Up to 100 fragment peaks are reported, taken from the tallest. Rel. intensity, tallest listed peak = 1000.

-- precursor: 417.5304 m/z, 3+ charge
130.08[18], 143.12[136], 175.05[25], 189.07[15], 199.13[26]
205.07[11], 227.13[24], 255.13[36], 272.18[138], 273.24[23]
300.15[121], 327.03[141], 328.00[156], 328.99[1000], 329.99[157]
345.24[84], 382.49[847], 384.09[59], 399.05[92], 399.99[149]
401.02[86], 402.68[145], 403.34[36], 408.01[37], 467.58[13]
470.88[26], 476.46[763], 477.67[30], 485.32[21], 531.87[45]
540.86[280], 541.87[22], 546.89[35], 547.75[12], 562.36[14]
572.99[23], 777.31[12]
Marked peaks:
mz,ion
175.05,y1 +R
345.24,y5^2+
402.68,y6^2+ +D
476.46,y7^2+ +F
540.86,y8^2+ +E
300.15,b2 +[+57.0215]-LE
562.36,b4 +FD
531.87,y8-H2O^2+
143.12,a1
Match: [+57.0215]-LEFDQDRDR - 80%
Precursor neutral mass: 1249.569 Da

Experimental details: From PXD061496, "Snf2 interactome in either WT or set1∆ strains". Derived from Saccharomyces cerevisiae. The digestion used trypsin. Acquired on Orbitrap Fusion. Fragments were measured at unit resolution, so match them within 0.5 m/z.